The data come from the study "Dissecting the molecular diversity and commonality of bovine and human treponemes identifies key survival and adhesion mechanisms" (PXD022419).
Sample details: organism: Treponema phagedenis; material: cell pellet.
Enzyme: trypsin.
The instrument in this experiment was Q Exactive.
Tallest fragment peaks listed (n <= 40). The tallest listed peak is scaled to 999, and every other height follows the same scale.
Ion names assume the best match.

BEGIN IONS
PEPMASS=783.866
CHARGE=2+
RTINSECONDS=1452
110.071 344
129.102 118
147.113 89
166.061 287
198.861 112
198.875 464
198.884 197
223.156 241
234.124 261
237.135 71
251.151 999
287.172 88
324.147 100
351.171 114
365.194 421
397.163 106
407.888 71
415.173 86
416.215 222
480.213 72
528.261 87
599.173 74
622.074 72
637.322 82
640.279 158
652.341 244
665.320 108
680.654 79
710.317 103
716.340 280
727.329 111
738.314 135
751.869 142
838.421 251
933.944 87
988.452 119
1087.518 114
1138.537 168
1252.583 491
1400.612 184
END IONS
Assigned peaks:
| m/z | ion |
|---|---|
| 147.113 | y1 +K |
| 351.171 | y3 +GM[+15.9949] |
| 480.213 | y4 +E |
| 716.340 | y6 +HV |
| 727.329 | y11++ |
| 251.151 | b2 +LH |
| 365.194 | b3 +N |
| 528.261 | b4 +Y |
| 665.320 | b5 +H |
| 988.452 | b7 +WH |
| 1087.518 | b8 +V |
| 129.102 | y1-H2O |
| 287.172 | y3-CH4SO |
| 416.215 | y4-CH4SO |
| 652.341 | y6-CH4SO |
| 838.421 | y7-CH4SO |
| 1252.583 | y10-CH4SO |
| 223.156 | a2 |
| 637.322 | a5 |
| 751.869 | precursor-CH4SO++ |
| 237.135 | internal HV |
| 324.147 | internal HW |
| 415.173 | internal HNY |
| 110.071 | H immonium |
Best match: LHNYHWHVEGM[+15.9949]K, probability 0.99
Mods: oxidation on M11
Share of listed intensity explained: 66%
From protein: Antigen TyF1 (FUT82_14230, A0A0B7GSH7)
Observed mass: 1565.717 Da
Order taken from the database: G10-M11